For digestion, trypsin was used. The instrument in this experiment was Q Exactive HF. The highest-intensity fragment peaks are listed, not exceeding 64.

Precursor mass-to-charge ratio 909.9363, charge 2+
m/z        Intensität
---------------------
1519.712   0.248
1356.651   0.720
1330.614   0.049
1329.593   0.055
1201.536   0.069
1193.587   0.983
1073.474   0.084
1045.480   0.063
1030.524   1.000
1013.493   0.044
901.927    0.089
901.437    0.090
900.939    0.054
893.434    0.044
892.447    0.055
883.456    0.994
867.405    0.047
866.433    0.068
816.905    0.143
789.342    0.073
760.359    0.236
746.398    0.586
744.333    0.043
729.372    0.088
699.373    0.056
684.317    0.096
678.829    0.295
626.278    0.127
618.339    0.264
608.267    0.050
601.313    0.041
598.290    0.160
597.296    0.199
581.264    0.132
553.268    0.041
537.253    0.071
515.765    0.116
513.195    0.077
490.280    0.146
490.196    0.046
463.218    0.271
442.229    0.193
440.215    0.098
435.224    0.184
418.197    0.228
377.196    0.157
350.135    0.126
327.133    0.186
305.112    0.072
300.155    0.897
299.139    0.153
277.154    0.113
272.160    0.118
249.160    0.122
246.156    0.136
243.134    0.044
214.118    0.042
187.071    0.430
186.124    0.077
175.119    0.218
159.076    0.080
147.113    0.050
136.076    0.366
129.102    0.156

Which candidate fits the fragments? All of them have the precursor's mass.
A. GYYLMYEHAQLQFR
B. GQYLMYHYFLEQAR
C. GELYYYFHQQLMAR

C fits best. Count the b and y ions that match: 1 for A, 2 for B and 25 for C.

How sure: very strong, 99%
Peaks accounted for: 1030.524 is y8 | 883.456 is y7 | 1193.587 is y9 | 300.155 is b3 | 1356.651 is y10 | 746.398 is y6 | 187.071 is b2 | 136.076 is imm Y | 678.829 is y10²⁺ | 463.218 is b4 | 618.339 is y5 | 1519.712 is y11 | 760.359 is y11²⁺ | 175.119 is y1 | 597.296 is y9²⁺ | 442.229 is y7²⁺ | 327.133 is int YY | 435.224 is a4 | 598.290 is a5 | 377.196 is y3 | 299.139 is int YY-CO | 490.280 is y4 | 816.905 is y12²⁺ | 246.156 is y2 | 626.278 is b5 | 249.160 is int LY-CO | 272.160 is a3 | 515.765 is y8²⁺ | 277.154 is int LY | 440.215 is int LYY | 729.372 is y6-NH3 | 1073.474 is b8 | 159.076 is a2 | 789.342 is b6 | 1201.536 is b9 | 866.433 is y7-NH3 | 1045.480 is a8 | 1329.593 is b10 | 608.267 is b5-H2O | 490.196 is int YYY | 1013.493 is y8-NH3 | 243.134 is int EL | 601.313 is y5-NH3